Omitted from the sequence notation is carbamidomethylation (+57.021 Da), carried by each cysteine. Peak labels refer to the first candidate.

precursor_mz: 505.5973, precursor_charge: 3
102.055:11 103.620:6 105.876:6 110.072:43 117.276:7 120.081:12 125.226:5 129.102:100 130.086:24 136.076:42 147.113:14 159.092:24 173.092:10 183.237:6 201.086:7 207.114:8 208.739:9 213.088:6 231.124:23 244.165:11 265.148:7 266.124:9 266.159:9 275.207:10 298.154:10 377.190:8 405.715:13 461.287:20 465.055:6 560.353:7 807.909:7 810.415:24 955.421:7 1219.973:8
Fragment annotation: 147.11 = y1 | 275.21 = y2 | 461.29 = y3 | 560.35 = y4 | 266.16 = b2 | 955.42 = b8 | 129.10 = y1-H2O | 130.09 = y1-NH3 | 377.19 = b3-NH3 | 213.09 = internal PD | 266.12 = internal HQ | 102.06 = immonium E | 110.07 = immonium H | 136.08 = immonium Y | 159.09 = immonium W
Candidate: KHQYPDGEVWKK
Confidence: probable, 90%
Chemical formula: C70H103N19O19 | Calculated mass: 1513.7678 Da | Precursor mass error: +1.5 ppm | Share of listed intensity explained: 64% | Bonds covered: 5 of 11 | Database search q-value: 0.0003 | Source protein: Mitochondrial enolase superfamily member 1 (ENOSF1, Q7L5Y1) | Protein positions: 425-436 | Taxon: Homo sapiens | Precursor neutral mass: 1513.770 Da | Order not shown by the fragments: K1-H2, Q3-E8

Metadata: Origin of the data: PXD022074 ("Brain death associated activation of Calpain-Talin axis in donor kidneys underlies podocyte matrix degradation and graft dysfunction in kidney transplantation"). The sample is from Homo sapiens. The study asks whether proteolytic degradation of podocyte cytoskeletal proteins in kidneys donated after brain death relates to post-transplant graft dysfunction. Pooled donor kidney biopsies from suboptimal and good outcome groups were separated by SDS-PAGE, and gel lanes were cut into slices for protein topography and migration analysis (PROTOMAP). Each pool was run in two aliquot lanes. Recorded for this sample: run type: fraction series; material: kidney cortex biopsy, pooled; fraction: gel slice 14. Protein digestion was performed with trypsin. Mass spectrometer: Q Exactive HF.